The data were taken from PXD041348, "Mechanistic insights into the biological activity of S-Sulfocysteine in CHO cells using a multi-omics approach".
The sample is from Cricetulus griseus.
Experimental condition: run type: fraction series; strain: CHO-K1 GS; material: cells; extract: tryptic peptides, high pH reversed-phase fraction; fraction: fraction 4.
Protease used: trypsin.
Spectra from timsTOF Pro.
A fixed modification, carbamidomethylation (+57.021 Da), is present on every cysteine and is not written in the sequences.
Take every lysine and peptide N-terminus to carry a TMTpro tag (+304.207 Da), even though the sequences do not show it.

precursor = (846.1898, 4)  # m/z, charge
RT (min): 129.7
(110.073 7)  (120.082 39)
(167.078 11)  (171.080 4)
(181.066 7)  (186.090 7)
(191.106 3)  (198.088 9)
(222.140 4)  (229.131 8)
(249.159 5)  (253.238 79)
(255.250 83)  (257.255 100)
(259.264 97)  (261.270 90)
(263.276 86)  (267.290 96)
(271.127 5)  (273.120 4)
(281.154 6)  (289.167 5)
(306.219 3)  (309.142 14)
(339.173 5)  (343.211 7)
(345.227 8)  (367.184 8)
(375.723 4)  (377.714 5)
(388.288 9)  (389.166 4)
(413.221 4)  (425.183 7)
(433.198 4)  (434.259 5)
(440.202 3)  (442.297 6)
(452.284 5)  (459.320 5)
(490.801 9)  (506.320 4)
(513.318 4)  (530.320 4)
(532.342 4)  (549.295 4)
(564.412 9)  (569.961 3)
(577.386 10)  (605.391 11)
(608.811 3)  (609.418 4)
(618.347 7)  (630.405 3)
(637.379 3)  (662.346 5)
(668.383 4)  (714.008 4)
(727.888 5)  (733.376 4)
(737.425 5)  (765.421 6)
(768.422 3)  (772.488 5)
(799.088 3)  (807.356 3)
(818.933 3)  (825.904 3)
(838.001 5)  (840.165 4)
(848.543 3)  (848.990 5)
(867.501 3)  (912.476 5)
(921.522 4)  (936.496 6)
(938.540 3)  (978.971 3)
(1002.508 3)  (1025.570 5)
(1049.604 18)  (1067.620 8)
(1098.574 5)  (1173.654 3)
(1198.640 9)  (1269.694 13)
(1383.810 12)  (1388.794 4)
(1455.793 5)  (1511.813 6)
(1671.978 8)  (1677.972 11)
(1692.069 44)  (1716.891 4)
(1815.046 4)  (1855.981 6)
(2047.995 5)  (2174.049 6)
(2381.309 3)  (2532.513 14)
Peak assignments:
* 605.39 = y3+ +T(-18.01)AK
* 765.42 = y4+ +C
* 1025.57 = y6+ +FI
* 377.71 = b5++
* 867.50 = b6+ +I
* 434.26 = b6++
* 490.80 = b7++ +L
* 1067.62 = b8+ +S
* 1198.64 = b9+ +M
* 1269.69 = b10+ +A
* 727.89 = b12++ +NA
* 1511.81 = b13+ +G
* 912.48 = b16++ +PNT
* 1049.60 = b8-H2O+
* 110.07 = imm(H)
* 120.08 = imm(F)
Best hit: HTGPGILSMANAGPNTNGSQFFICT(-18.01)AK (tentative, 40%) or something else (tentative, 60%)